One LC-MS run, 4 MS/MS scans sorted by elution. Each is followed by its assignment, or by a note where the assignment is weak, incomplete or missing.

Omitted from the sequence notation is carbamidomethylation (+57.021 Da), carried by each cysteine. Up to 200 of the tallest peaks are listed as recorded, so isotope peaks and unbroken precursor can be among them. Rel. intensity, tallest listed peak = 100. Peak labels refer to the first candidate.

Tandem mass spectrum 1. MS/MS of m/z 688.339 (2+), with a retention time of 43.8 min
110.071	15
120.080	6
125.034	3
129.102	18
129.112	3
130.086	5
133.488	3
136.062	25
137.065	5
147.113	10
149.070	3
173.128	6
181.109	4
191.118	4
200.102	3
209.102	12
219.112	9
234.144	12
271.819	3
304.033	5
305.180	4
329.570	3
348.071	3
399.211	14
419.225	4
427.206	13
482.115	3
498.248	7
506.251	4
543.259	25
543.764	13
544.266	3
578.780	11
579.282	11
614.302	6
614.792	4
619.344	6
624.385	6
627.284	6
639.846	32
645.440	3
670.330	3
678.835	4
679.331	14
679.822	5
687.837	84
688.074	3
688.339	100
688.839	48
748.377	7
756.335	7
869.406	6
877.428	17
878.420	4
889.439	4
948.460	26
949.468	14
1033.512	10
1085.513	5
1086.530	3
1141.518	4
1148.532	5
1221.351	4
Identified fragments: y1+ 147.113, y2+ 234.144, y3+ 305.180, y4+ 419.225, y5+ 506.251, y6+ 619.344, y7+ 748.377, y8+ 877.428, y9+ 948.460, y10+ 1085.513, y10++ 543.259, y11++ 578.780, y12++ 614.302, b2+ 219.112, b4+ 427.206, b5+ 498.248, b6+ 627.284, b7+ 756.335, b8+ 869.406, b11+ 1141.518, b12++ 614.792, y1-H2O+ 129.102, y1-NH3+ 130.086, a2+ 191.118, a4+ 399.211, parent-H2O++ 678.835, parent-NH3++ 679.331, parent++ 687.837, int(AH-CO) 181.109, int(AH) 209.102, immonium H 110.071, immonium F 120.080, y10++ iso1 543.764, y10++ iso2 544.266, y11++ iso1 579.282, parent++ iso1 688.339, parent++ iso2 688.839, y9+ iso1 949.468
Hits: {"FAAHAEELSNASK as its M+1 isotope": 0.99}

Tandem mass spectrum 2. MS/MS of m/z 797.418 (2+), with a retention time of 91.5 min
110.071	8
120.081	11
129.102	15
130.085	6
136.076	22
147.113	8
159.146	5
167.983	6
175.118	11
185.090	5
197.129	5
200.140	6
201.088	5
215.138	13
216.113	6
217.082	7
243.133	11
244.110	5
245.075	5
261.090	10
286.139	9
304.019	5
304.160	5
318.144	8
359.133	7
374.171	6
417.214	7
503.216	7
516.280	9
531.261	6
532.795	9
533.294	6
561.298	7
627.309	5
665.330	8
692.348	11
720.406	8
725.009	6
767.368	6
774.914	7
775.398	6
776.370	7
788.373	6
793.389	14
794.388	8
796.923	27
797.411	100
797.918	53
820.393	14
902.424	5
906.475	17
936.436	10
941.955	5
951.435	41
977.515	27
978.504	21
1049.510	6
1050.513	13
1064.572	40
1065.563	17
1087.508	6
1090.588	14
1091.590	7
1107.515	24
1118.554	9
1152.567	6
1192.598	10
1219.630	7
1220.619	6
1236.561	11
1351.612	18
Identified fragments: y1+ 175.118, y6+ 665.330, y7+ 793.389, y8+ 906.475, y9+ 977.515, y10+ 1090.588, y11+ 1219.630, b2+ 243.133, b3+ 374.171, b4+ 503.216, y7-NH3+ 776.370, a2+ 215.138, immonium Y 136.076, y7+ iso1 794.388, y10+ iso1 1091.590
Hits: {"EIMEIALQQAYGAR as its M+1 isotope": 0.90}

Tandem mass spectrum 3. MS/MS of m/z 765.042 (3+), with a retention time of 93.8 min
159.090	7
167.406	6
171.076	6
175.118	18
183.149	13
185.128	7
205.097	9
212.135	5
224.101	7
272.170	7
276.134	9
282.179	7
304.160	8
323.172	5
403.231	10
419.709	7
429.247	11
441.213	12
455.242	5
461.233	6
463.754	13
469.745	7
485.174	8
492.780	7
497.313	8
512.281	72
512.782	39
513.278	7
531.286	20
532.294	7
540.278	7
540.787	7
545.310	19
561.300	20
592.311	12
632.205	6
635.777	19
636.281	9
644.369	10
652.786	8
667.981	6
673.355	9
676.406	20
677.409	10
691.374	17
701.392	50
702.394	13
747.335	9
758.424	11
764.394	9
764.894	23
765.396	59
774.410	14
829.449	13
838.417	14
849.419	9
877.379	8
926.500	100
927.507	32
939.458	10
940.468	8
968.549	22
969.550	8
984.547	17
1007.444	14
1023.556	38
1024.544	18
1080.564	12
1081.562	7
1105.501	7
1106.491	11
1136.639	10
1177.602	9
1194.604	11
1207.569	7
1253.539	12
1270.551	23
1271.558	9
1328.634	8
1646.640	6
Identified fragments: y1+ 175.118, y2+ 304.160, b4+ 429.247, b5+ 592.311, b6+ 691.374, b7+ 838.417, b8+ 939.458, b11+ 1270.551, b7-CH4SO+ 774.410, b11-NH3+ 1253.539, b8+ iso1 940.468, b11+ iso1 1271.558
Hits: {"FPLAYVM(ox)TCNGPPHGIQSER as its M+3 isotope": 0.45, "FPLAYVMTCNGPP(ox)HGIQSER as its M+3 isotope": 0.05}

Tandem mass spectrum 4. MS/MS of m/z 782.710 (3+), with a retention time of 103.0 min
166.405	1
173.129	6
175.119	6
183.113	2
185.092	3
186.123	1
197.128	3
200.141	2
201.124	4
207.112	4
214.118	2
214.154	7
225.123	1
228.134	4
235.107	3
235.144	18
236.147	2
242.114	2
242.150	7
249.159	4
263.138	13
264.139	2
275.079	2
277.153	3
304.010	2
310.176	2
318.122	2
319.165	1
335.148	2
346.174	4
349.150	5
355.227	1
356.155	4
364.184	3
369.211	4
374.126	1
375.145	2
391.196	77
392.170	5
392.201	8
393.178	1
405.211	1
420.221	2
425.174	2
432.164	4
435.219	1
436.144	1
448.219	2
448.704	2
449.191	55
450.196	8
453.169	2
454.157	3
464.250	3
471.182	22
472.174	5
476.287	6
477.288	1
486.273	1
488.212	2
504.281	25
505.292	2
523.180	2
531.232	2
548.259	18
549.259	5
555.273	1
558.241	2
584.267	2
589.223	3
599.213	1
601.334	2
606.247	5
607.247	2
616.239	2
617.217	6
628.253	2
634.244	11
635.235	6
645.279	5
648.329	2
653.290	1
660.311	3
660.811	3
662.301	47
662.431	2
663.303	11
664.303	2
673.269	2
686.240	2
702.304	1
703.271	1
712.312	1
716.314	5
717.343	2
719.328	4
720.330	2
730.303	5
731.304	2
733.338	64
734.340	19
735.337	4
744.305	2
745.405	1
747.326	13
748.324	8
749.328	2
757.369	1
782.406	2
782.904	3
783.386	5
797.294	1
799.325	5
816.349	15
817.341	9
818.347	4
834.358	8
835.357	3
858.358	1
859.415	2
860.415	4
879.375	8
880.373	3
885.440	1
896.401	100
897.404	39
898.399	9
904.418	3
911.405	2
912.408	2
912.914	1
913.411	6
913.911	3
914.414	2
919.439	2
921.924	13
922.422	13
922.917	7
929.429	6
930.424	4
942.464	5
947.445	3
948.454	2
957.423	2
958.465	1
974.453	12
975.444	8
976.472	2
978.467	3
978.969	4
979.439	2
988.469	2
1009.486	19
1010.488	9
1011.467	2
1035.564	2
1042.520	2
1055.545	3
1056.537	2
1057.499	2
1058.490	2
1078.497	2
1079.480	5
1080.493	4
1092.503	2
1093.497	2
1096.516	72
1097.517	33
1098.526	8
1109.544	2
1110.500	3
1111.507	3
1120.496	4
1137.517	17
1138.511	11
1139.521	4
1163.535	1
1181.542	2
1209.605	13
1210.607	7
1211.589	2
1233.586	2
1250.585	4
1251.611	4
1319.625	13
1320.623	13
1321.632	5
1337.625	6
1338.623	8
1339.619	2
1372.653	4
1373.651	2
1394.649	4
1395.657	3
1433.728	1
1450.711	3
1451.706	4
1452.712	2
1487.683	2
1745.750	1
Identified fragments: no assignments
Hits: no confident match

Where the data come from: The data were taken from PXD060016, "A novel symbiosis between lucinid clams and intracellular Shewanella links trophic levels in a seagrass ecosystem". Proteins were cut into peptides with trypsin. Instrument: Q Exactive HF, HCD.